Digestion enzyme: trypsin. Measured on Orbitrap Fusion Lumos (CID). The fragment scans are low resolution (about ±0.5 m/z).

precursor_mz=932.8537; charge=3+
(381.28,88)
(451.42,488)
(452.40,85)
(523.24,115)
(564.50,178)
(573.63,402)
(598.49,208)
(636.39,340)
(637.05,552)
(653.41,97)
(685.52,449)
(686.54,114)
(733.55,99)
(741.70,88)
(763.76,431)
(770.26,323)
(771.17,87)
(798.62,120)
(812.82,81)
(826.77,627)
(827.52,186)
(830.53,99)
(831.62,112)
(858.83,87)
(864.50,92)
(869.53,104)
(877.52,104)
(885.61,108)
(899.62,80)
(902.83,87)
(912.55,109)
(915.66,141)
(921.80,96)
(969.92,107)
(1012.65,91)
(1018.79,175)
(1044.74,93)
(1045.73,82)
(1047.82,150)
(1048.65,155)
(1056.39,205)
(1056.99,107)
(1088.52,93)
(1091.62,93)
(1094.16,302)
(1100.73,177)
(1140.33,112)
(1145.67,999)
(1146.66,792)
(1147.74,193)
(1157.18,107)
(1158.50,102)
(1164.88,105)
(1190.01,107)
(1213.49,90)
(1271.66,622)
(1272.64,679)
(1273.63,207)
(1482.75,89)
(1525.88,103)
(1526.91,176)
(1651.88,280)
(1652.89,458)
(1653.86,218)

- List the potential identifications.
  1. [TMTpro]-WFGMFANLPIGIPYSISFK[TMTpro]: 0.99

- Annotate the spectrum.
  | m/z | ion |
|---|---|
| 1145.67 | y7 |
| 1146.66 | y7 M+1 |
| 826.77 | b12++ |
| 1271.66 | b8 |
| 451.42 | y1 |
| 685.52 | y3 |
| 763.76 | y11++ |
| 573.63 | y7++ |
| 636.39 | b8++ |
| 770.26 | b11++ |
| 1651.88 | b12 |
| 598.49 | y2 |
| 1048.65 | y6 |
| 1047.82 | b16-H2O++ |
| 798.62 | y4 |
| 686.54 | y3 M+1 |
| 912.55 | y14++ |
| 885.61 | y5 |
| 1056.99 | b16++ |
| 1164.88 | b18-H2O++ |
| 1525.88 | y11 |
| 1158.50 | b7 |
| 1044.74 | b6 |
| 741.70 | b10++ |
| 452.40 | y1 M+1 |

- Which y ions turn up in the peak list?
  y1, y2, y3, y4, y5, y6, y7, y11 and y14.